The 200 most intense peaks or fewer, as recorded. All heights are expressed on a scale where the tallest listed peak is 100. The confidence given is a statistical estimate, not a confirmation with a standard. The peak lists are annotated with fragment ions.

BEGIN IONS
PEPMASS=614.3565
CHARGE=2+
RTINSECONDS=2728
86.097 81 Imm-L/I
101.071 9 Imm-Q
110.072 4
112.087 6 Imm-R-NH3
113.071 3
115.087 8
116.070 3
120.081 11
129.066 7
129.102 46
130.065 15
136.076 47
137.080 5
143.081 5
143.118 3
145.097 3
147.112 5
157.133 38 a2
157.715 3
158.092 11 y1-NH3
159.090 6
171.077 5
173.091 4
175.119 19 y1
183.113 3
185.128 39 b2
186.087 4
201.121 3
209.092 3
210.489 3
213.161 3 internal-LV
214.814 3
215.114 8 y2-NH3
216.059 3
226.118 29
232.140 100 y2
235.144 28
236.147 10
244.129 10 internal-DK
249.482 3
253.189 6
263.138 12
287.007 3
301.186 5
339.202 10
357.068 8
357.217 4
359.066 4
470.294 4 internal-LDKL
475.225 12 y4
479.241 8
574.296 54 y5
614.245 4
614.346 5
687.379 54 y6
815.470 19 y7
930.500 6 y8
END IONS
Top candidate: IALDKLVQDGR [99%]
Chemical formula: C53H94N16O17; Explained intensity: 58%; Cleavages seen: 8 of 10; Organism: Priestia megaterium; Observed mass: 1226.698 Da; Order taken from the database: I1-A2, Q8-D9

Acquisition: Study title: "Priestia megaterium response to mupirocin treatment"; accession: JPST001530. The biological source of the sample is Priestia megaterium NBRC 15308 = ATCC 14581. Experimental condition: strain: NBRC 15308 (ATCC 14581). The enzyme used for digestion was trypsin. Analysis was carried out on Q Exactive.